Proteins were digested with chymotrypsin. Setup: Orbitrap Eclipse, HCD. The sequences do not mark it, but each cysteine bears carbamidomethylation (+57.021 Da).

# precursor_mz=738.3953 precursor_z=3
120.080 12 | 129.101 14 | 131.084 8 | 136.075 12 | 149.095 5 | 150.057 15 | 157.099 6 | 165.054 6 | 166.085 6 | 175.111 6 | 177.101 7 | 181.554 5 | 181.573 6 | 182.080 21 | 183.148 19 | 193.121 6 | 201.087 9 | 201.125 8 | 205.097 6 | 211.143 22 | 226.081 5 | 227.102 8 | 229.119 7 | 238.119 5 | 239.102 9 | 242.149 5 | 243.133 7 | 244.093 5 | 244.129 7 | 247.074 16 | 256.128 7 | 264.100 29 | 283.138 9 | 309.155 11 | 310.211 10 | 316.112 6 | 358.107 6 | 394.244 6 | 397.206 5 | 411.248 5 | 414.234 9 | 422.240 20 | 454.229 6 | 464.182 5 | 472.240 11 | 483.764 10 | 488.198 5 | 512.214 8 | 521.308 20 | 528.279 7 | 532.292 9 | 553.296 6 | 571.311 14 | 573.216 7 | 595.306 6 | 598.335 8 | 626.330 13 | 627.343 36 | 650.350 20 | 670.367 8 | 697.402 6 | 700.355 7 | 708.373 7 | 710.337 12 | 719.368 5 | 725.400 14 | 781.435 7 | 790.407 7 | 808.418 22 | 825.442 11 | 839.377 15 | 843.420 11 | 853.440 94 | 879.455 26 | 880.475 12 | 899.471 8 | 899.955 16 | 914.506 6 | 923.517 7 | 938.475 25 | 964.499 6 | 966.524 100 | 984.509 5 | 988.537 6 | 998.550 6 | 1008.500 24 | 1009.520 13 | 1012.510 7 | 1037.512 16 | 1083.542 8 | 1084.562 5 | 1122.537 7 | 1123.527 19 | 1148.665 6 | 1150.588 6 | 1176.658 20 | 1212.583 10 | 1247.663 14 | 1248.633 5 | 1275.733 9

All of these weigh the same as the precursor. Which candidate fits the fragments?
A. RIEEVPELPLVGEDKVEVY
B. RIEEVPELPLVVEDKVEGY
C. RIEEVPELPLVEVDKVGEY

Option B, RIEEVPELPLVVEDKVEGY.

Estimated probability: 99%
Interpreted peaks: 182.080 (y1); 239.102 (y2); 595.306 (y5); 710.337 (y6); 839.377 (y7); 1037.512 (y9); 1150.588 (y10); 1247.663 (y11); 528.279 (b4); 627.343 (b5); 853.440 (b7); 966.524 (b8); 483.764 (b8^2); 532.292 (b9^2); 1176.658 (b10); 1275.733 (b11); 923.517 (b16^2); 256.128 (b4-NH3^2); 914.506 (b16-H2O^2); 825.442 (a7); 1148.665 (a10); 310.211 (int PLV); 414.234 (int KVEG); 472.240 (int VEDK); 136.075 (imm Y)